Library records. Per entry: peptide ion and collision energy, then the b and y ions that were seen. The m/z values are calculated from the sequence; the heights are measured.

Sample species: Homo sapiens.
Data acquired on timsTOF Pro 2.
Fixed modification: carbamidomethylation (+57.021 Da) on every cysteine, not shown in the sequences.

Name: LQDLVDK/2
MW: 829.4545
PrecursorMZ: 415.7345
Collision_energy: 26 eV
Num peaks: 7
262.140 389 y2
357.177 491 b3
361.208 544 y3
470.261 137 b4
474.292 433 y4
589.319 941 y5
717.378 999 y6

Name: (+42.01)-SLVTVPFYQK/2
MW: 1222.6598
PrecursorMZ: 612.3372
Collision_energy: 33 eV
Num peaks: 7
438.235 999 y3
443.250 136 b4
585.303 530 y4
682.356 185 y5
781.424 62 y6
882.472 426 y7
981.540 308 y8

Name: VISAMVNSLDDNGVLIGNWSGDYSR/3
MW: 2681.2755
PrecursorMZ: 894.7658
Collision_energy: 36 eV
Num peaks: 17
425.214 425 y3
502.269 466 b5
577.765 999 y10++
597.263 290 y5
601.338 351 b6
634.307 668 y11++
684.295 263 y6
870.374 88 y7
884.400 486 y16++
915.497 486 b9
984.417 209 y8
1041.438 142 y9
1154.522 88 y10
1235.569 358 y23++
1267.607 277 y11
1316.615 391 b13
1415.683 594 b14

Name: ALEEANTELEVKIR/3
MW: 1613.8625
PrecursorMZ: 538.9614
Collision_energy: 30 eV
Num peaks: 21
314.171 358 b3
322.708 447 y5++
379.250 500 y6++
416.298 969 y3
443.214 492 b4
494.295 634 y8++
515.366 850 y4
551.317 544 y9++
586.835 701 y10++
644.409 827 y5
651.357 872 y11++
715.878 783 y12++
720.883 708 b13++
757.493 858 y6
858.384 425 b8
886.536 455 y7
971.468 320 b9
987.583 999 y8
1101.626 380 y9
1172.663 186 y10
1301.706 350 y11

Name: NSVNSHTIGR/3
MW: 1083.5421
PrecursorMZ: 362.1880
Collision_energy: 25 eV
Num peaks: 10
232.140 462 y2
335.685 433 y6++
345.224 883 y3
392.707 277 y7++
442.241 341 y8++
446.272 999 y4
485.757 196 y9++
583.331 589 y5
670.363 578 y6
784.406 525 y7

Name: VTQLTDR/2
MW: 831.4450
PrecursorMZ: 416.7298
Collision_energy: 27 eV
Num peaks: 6
290.146 30 y2
329.182 51 b3
391.194 410 y3
504.278 525 y4
632.336 999 y5
733.384 558 y6

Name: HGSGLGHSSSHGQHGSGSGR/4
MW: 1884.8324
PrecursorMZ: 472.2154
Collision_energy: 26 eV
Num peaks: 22
319.172 446 y3
329.157 936 y7++
367.172 440 b8++
376.194 659 y4
421.697 999 y9++
452.225 509 b5
463.226 270 y5
490.226 698 y10++
509.247 760 b6
520.247 496 y6
533.742 465 y11++
551.245 609 b12++
577.258 635 y12++
615.274 691 b13++
620.774 798 y13++
657.306 547 y7
689.304 521 y14++
717.815 415 y15++
785.365 226 y8
842.386 214 y9
907.402 390 b10
979.445 390 y10

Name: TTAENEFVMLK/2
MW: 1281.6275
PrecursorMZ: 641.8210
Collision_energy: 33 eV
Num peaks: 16
260.197 60 y2
274.140 136 b3
391.237 425 y3
403.182 112 b4
490.306 148 y4
517.225 72 b5
637.374 434 y5
646.268 342 b6
766.417 342 y6
793.336 51 b7
880.460 514 y7
892.405 172 b8
1009.502 500 y8
1023.445 49 b9
1080.539 999 y9
1181.587 152 y10

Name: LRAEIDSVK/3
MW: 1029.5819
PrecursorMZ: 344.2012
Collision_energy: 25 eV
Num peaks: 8
246.181 624 y2
270.192 337 b2
333.213 999 y3
341.230 949 b3
448.240 774 y4
470.272 924 b4
561.324 824 y5
583.356 699 b5

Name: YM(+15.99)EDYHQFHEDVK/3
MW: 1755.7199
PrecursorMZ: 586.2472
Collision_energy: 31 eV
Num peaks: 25
246.181 626 y2
311.106 693 b2
314.158 449 y5++
428.153 521 b6++
451.722 48 y7++
490.251 253 y4
492.182 378 b7++
520.251 569 y8++
555.176 249 b4
565.716 296 b8++
601.783 397 y9++
627.310 163 y5
634.245 406 b9++
659.297 320 y10++
718.239 182 b5
723.818 702 y11++
756.280 478 b11++
774.378 234 y6
797.336 473 y12++
855.298 105 b6
902.437 999 y7
1039.496 344 y8
1130.425 129 b8
1202.559 115 y9
1267.484 225 b9